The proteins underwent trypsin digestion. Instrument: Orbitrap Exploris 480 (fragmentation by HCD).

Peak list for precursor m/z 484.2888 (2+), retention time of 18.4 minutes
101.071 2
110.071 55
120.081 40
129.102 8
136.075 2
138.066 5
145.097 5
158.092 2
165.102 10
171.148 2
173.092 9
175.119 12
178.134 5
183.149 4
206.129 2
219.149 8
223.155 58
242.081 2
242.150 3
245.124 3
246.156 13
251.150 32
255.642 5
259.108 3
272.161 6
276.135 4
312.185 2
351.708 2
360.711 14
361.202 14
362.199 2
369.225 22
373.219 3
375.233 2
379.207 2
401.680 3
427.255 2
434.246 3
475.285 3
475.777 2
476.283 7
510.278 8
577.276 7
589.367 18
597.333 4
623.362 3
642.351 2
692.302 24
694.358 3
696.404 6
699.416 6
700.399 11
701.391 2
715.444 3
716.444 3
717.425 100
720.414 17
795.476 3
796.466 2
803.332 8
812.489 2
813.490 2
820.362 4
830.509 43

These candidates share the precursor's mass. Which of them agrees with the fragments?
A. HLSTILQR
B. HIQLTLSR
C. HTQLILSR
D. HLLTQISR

B, which is HIQLTLSR. Number of matched b and y ions: 4 for A, 8 for B, 3 for C and 5 for D.

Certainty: 99%
Fragment ions:
mz,ion
101.071,immonium Q
110.071,immonium H
158.092,y1-17
175.119,y1
223.155,a2
242.150,int. IQ
245.124,y2-17
251.150,b2
361.202,b3-18
375.233,y3
379.207,b3
475.285,precursor-18^2
475.777,precursor-17^2
476.283,y4
589.367,y5
699.416,y6-18
700.399,y6-17
717.425,y6
813.490,y7-17
830.509,y7
Likely co-fragmented peptide: VFPLHTPR, 2+, precursor 483.78. Ions: y3 373.219, y4 510.278, y5 623.362, y6 720.414